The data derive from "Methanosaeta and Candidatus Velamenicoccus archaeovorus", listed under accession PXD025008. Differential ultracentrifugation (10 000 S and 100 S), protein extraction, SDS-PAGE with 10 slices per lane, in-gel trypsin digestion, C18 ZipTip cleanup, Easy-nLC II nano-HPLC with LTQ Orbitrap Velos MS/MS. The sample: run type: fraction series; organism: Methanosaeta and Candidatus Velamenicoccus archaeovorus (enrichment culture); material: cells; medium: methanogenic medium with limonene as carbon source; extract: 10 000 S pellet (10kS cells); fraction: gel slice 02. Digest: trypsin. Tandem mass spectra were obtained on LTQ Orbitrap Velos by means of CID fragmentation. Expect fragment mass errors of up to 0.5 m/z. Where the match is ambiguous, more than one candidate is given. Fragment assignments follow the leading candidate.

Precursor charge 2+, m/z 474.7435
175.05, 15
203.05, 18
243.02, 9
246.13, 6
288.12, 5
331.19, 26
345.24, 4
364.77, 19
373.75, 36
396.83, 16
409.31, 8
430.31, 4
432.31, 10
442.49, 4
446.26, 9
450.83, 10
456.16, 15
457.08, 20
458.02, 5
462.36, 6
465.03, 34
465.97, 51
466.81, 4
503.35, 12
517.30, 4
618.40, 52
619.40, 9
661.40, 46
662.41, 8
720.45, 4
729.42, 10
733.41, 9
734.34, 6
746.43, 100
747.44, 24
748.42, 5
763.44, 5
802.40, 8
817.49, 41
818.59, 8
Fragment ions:
246.13,y_2 +VK
345.24,y_3 +V
432.31,y_4 +S
503.35,y_5 +A
618.40,y_6 +D
746.43,y_7 +Q
373.75,y_7++
817.49,y_8 +A
409.31,y_8++
203.05,b_2 +MA
331.19,b_3 +Q
446.26,b_4 +D
517.30,b_5 +A
802.40,b_8 +SVV
729.42,y_7-NH3
364.77,y_7-H2O++
175.05,a_2
465.97,parent-H2O++
619.40,y_6 M+1
747.44,y_7 M+1
818.59,y_8 M+1
Rank 1: MAQDASVVK [secure]
Modified residues: none; Precursor error: -2.3 ppm; Intensity explained: 69%; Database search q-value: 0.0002; Neutral mass: 947.472 Da